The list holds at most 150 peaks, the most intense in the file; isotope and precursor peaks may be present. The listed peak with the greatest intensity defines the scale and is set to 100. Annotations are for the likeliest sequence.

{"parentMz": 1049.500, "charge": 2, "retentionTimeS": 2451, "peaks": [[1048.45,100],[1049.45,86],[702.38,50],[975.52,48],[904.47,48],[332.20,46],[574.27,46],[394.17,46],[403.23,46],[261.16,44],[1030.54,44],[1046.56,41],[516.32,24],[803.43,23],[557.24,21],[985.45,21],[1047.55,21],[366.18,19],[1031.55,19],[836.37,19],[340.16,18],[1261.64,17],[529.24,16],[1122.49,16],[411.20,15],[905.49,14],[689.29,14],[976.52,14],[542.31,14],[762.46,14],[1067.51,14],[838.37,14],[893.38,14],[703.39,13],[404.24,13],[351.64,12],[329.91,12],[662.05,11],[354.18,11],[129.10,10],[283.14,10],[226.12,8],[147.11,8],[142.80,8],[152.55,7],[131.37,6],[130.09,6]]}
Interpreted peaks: 147.11: y(1) +K | 261.16: y(2) +N | 332.20: y(3) +A | 403.23: y(4) +A | 516.32: y(5) +L | 702.38: y(7) +GE | 803.43: y(8) +T | 904.47: y(9) +T | 975.52: y(10) +A | 1046.56: y(11) +A | 1261.64: y(13) +SQ | 340.16: b(4) | 411.20: b(5) +A | 574.27: b(6) +Y | 689.29: b(7) +D | 836.37: b(8) +F | 1122.49: b(11) +SQA | 129.10: y(1)-H2O | 130.09: y(1)-NH3 | 394.17: b(5)-NH3 | 557.24: b(6)-NH3 | 283.14: PNA internal | 354.18: PNAA internal | 404.24: y(4) 13C | 976.52: y(10) 13C | 1047.55: y(11) 13C
Ranked matches: {"GPNAAYDFSQAATTGELAANK via the M+1 peak": "90%"}
Modifications: none; Theoretical neutral mass: 2095.9811 Da; Explained intensity: 59%; Taxon: Homo sapiens; Residues whose order the peaks leave open: G1-A4, S9-Q10, G15-E16

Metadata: The biological material was derived from Homo sapiens. The proteins underwent trypsin digestion. Fragmentation | HCD.